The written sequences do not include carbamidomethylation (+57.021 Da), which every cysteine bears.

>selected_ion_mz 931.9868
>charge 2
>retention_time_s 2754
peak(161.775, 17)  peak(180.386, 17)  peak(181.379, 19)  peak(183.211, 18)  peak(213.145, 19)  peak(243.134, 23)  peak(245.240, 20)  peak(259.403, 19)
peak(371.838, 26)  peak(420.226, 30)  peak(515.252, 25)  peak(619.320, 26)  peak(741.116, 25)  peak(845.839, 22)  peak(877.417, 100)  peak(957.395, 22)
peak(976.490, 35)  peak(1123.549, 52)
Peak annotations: y3 +CIK (420.226); y6 +AGA (619.320); y9 +GNS (877.417); y10 +V (976.490); y11 +F (1123.549); int LE (243.134)
Ranked matches:
1. IALEEAIFVGNSAGACIK 90%
Formula: C82H135N21O26S
Calculated monoisotopic mass: 1861.9608 Da
Mass error: -0.9 ppm
Matched intensity: 52%
Bonds covered: 5 of 17
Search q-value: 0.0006
Protein: Cystathionine beta-synthase (Fjoh_1927, A5FIK4)
Protein positions: 266-283
Organism: Flavobacterium johnsoniae
Observed mass: 1861.959 Da
Stretches of unproven order: I1-I7, G10-S12, A13-A15, C16-K18

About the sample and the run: The material is from Flavobacterium johnsoniae UW101. The sample: strain: UW101; extract: SDS-PAGE gel bands, trypsin digest. Enzyme: trypsin. The instrument used was Orbitrap Fusion Lumos.